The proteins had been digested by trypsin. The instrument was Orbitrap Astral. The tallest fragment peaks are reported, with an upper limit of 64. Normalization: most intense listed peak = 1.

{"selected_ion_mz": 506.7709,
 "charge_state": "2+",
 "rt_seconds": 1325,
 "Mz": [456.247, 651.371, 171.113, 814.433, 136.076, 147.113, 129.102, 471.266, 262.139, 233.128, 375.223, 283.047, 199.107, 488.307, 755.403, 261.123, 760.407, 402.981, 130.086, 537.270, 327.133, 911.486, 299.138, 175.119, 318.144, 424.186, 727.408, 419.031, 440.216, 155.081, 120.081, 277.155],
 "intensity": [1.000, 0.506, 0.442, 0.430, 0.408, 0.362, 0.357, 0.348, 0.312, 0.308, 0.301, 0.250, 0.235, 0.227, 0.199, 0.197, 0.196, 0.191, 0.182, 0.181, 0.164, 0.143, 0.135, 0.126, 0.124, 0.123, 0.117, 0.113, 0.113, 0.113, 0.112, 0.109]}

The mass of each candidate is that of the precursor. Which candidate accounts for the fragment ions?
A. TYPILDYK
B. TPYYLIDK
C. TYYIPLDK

Selected: B, TPYYLIDK. Per candidate, the matched b and y ions number 4 for A, 9 for B and 5 for C.

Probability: 0.99
Annotation: 147.113 y1+; 262.139 y2+; 375.223 y3+; 488.307 y4+; 651.371 y5+; 814.433 y6+; 911.486 y7+; 456.247 y7++; 199.107 b2+; 129.102 y1-H2O+; 130.086 y1-NH3+; 171.113 a2+; 233.128 internal PY-CO; 261.123 internal PY; 277.155 internal YL; 299.138 internal YY-CO; 327.133 internal YY; 424.186 internal PYY; 440.216 internal YYL; 537.270 internal PYYL; 136.076 imm. Y